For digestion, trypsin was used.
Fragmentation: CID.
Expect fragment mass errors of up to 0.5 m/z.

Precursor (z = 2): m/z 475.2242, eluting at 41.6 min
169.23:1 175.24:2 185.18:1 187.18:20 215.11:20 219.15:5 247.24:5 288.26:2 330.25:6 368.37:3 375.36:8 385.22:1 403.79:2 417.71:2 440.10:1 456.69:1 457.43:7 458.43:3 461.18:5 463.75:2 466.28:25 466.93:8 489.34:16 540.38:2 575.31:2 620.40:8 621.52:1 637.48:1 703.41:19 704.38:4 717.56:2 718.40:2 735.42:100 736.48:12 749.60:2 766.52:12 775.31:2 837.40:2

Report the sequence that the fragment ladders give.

Precursor m/z 475.2242, charge 2+, neutral mass 948.434 Da.

y series, read from the C-terminus, starting from water plus a proton (19.018):
y2 288.26: +269.24 = a gap that fits L/I + R (order open)
y3 375.36: +87.10 = S
y4 489.34: +113.98 = N
y5 620.40: +131.06 = M
y6 735.42: +115.02 = D
What is left from the last y ion to MH+: 214.02 = a gap that fits D + V, or L/I + T (order open)

For the b series, read from the N-terminus and start from a proton (1.007):
b2 215.11: +214.10 = a gap that fits D + V, or L/I + T (order open)
b3 330.25: +115.14 = D
b4 461.18: +130.93 = M
b5 575.31: +114.13 = N
b7 775.31: +200.00 = a gap that fits A + E, or C + P, or L/I + S, or T + V (order open)
How far from the last b ion to MH+ minus water? 156.12 = R

b 775.31 plus y 288.26 differs from the neutral mass plus two protons by 113.12 = L/I

From these steps alone: [214.10]DMNSLR. Any L could be I.

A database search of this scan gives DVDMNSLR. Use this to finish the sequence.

DV accounts for the 214.10 gap (calc. 214.095).
Peptide mass: 948.433 Da (calculated).

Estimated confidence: 99%
Annotated peaks:
187.18 → a2
215.11 → b2
288.26 → y2
330.25 → b3
368.37 → y6++
375.36 → y3
417.71 → y7++
461.18 → b4
466.28 → prec-H2O++
489.34 → y4
575.31 → b5
620.40 → y5
621.52 → y5 isotope
735.42 → y6
736.48 → y6 isotope
775.31 → b7